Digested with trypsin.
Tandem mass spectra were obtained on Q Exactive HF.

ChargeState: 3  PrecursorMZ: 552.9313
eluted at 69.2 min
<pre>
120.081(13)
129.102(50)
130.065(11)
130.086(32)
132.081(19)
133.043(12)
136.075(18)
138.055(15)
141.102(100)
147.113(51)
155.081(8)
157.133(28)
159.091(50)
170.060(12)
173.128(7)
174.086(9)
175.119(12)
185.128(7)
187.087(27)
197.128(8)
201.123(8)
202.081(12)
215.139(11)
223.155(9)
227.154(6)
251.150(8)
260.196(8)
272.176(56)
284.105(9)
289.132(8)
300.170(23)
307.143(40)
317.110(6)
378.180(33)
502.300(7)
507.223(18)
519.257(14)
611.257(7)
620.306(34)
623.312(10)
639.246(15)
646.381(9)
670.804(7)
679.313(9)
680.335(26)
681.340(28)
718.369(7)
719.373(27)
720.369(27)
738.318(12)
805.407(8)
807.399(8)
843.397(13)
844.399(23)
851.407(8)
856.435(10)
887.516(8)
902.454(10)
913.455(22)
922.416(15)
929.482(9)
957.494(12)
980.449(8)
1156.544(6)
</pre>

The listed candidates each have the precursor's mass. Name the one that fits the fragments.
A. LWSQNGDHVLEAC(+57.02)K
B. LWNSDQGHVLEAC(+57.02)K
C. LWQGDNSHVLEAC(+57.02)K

B
b and y ions matched in the spectrum: 9 for A, 11 for B and 9 for C.

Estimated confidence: high
What each peak is: [(272.176, "a2"), (147.113, "y1"), (159.091, "W immonium"), (129.102, "y1-H2O"), (307.143, "y2"), (620.306, "y5"), (378.180, "y3"), (130.086, "y1-NH3"), (719.373, "y6"), (300.170, "b2"), (913.455, "y8"), (507.223, "y4"), (133.043, "C(cam) immonium"), (856.435, "y7"), (679.313, "y12 2+"), (289.132, "y2-H2O"), (670.804, "y12-NH3 2+"), (1156.544, "y10"), (317.110, "int(NSD)")]